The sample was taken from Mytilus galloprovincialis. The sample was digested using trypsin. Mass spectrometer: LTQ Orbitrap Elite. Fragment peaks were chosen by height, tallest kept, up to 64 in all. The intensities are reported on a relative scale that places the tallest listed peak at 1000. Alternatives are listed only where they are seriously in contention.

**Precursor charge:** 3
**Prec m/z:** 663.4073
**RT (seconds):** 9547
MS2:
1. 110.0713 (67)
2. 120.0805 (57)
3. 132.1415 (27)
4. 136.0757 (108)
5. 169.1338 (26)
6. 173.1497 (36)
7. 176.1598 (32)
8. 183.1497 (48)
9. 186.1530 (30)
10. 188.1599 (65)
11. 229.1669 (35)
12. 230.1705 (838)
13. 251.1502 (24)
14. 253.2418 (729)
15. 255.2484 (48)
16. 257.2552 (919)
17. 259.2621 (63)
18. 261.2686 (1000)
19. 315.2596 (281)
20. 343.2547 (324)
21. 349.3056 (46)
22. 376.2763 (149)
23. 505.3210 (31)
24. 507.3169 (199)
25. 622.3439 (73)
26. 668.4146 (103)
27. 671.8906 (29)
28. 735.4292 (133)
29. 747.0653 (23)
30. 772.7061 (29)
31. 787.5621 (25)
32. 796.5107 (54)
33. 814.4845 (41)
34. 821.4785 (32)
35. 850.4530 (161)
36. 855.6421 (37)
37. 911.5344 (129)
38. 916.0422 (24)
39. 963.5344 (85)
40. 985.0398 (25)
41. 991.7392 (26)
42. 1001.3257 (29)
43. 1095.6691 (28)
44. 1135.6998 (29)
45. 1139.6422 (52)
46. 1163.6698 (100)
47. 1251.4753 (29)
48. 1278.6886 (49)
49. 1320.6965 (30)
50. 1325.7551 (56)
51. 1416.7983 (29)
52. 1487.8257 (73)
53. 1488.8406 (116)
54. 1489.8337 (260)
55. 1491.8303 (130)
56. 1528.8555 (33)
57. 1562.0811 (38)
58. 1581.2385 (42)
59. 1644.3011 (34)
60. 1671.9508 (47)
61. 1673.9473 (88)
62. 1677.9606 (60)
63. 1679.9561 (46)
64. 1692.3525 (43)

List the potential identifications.
  (tmt)-LPIDK(tmt)LDIDMK(tmt) - 99%

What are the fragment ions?
230.1705 [whole tag]; 315.2596 [a1]; 343.2547 [b1]; 376.2763 [y1]; 507.3169 [y2]; 622.3439 [y3]; 668.4146 [b4]; 735.4292 [y4]; 796.5107 [int(PIDK(tmt)L)]; 814.4845 [y10-H2O++]; 850.4530 [y5]; 963.5344 [y6]

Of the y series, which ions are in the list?
y1, y2, y3, y4, y5 and y6.